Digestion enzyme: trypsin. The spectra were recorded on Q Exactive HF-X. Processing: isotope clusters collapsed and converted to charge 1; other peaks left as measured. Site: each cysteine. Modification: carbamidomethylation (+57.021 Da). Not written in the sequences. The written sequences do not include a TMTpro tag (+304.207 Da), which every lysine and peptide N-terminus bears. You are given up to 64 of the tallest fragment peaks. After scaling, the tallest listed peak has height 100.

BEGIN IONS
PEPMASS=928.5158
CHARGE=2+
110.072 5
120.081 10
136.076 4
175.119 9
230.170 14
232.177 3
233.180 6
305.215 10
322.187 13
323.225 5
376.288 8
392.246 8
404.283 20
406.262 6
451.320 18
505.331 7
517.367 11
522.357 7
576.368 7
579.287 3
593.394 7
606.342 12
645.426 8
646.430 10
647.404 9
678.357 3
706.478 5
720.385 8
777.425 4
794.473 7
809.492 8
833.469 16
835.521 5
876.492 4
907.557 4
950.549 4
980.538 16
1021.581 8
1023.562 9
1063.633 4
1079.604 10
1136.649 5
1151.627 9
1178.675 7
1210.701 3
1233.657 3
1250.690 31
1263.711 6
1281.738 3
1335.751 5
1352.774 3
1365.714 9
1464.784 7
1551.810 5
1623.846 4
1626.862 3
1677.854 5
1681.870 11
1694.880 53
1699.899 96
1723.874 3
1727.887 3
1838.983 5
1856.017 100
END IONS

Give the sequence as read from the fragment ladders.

The neutral mass is 1855.017 Da for the 2+ precursor at m/z 928.5158.

Starting from water plus a proton (19.018), the y series reads from the C-terminus:
y1 175.119: +156.101 = R
y2 322.187: +147.068 = F
y4 579.287: +257.100 = a gap that may be A + W, or C(+57.02) + P, or E + Q (this step gives no order)
y5 678.357: +99.070 = V
y6 777.425: +99.068 = V
y7 876.492: +99.067 = V
y8 1023.562: +147.070 = F
y9 1136.649: +113.087 = L/I
y10 1250.690: +114.041 = N
y11 1365.714: +115.024 = D
y12 1464.784: +99.070 = V
From the end of the y ladder to the whole peptide (MH+): 391.24 = S with the terminal +304.21

Reading the b ions from the N-terminus, with a proton (1.007) as the start:
b1 392.246: +391.239 = S with the terminal +304.21
b3 606.342: +214.096 = a gap that may be D + V (this step gives no order)
b4 720.385: +114.043 = N
b5 833.469: +113.084 = L/I
b6 980.538: +147.069 = F
b7 1079.604: +99.066 = V
b8 1178.675: +99.071 = V

Reading, N- to C-terminus: SVDNLFVVV<gap 257.100>FR (unresolved stretches are given as masses). Read L as L or I.

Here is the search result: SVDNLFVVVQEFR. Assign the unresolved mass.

- QE: calculated 257.101, observed 257.100
The peptide's calculated mass is 1855.016 Da.

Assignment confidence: firm, 99%
Fragment assignments:
175.12,y1+
322.19,y2+
579.29,y4+
678.36,y5+
777.43,y6+
876.49,y7+
1023.56,y8+
1136.65,y9+
1250.69,y10+
1365.71,y11+
1464.78,y12+
392.25,b1+
606.34,b3+
720.39,b4+
833.47,b5+
980.54,b6+
1079.60,b7+
1178.68,b8+
1233.66,y10-NH3+
1856.02,precursor+
120.08,imm F
305.22,intact tag